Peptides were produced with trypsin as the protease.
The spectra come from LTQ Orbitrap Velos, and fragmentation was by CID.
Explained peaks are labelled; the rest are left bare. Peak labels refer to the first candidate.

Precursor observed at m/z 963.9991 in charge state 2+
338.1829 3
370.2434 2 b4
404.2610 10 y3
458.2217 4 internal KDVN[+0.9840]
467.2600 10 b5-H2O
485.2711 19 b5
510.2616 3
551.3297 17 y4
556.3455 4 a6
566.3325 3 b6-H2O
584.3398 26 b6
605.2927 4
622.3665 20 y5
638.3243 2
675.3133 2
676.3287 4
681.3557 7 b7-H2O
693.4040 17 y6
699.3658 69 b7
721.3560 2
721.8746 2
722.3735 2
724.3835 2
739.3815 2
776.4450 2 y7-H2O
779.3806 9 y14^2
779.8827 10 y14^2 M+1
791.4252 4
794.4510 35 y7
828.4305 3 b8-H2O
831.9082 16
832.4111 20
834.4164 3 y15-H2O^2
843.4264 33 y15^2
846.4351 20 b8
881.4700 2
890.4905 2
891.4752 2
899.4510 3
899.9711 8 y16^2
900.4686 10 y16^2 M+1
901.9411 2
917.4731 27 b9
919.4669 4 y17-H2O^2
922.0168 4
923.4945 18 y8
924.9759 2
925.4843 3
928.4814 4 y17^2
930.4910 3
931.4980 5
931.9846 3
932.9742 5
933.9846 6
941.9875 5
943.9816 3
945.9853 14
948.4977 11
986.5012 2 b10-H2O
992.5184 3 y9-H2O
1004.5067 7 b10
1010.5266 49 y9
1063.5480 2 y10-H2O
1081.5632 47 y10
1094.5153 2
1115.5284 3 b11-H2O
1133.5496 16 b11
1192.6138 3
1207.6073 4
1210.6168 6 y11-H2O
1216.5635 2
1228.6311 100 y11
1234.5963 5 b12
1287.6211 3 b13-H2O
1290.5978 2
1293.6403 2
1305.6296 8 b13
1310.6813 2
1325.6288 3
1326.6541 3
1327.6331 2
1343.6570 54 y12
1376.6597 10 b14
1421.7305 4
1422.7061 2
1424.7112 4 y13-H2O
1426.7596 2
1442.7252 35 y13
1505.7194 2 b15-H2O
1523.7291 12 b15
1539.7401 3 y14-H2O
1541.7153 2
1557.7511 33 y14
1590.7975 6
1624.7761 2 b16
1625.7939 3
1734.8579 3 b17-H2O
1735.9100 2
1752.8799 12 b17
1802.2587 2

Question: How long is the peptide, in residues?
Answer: Length: 18 residues.

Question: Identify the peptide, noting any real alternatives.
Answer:
1. AGIKDVN[+0.9840]FASETAAFTKR, probability 0.99

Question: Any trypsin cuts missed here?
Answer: The chain stayed uncut after K4 and K17, which makes 2.